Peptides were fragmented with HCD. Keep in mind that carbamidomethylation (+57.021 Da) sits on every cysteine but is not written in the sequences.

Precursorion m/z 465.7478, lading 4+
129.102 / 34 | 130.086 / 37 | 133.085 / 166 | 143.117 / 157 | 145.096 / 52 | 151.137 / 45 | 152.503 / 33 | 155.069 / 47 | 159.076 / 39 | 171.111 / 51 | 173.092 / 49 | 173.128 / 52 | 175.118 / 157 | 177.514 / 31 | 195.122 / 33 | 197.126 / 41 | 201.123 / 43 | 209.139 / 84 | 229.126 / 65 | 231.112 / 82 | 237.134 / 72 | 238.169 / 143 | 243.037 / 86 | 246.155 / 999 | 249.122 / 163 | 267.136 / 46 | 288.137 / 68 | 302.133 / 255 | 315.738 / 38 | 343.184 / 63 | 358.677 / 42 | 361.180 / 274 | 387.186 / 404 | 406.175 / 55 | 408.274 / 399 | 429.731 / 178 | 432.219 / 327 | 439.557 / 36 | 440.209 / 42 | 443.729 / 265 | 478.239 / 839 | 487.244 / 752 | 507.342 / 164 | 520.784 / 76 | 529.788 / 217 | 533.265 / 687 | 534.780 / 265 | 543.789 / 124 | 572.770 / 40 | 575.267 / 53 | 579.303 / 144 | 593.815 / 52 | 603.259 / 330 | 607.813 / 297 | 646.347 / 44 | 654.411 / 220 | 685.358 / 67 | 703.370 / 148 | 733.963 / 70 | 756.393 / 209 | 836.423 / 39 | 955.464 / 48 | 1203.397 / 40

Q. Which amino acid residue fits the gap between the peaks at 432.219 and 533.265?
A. The difference is 101.046, which corresponds to threonine (T), residue mass 101.048.

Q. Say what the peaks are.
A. 175.118 = y1 +R; 246.155 = y2 +A; 361.180 = y3 +D; 432.219 = y4 +A; 533.265 = y5 +T; 267.136 = y5++; 646.347 = y6 +L; 703.370 = y7 +G; 237.134 = b2 +HV; 603.259 = b5 +DNH; 302.133 = b5++; 358.677 = b6++ +I; 387.186 = b7++ +G; 443.729 = b8++ +I; 487.244 = b9++ +S; 543.789 = b10++ +I; 579.303 = b11++ +A; 607.813 = b12++ +G; 229.126 = y2-NH3; 685.358 = y7-H2O; 343.184 = y7-H2O++; 756.393 = y8-H2O; 955.464 = b9-H2O; 478.239 = b9-H2O++; 534.780 = b10-H2O++; 209.139 = a2; 575.267 = a5; 143.117 = IG-CO internal; 145.096 = TA-CO internal; 171.111 = IG internal; 173.092 = TA internal; 173.128 = IS-CO internal; 201.123 = IS internal

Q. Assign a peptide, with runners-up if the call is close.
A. HVDNHIGISIAGLTADAR [firm, 99%]

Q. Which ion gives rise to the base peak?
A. The peak at m/z 246.155 is assigned to y2, which represents the last 2 residues (AR), charge 1+.

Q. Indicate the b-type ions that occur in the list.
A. b2, b5, b6, b7, b8, b9, b10, b11 and b12.

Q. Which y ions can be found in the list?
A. y1, y2, y3, y4, y5, y6 and y7.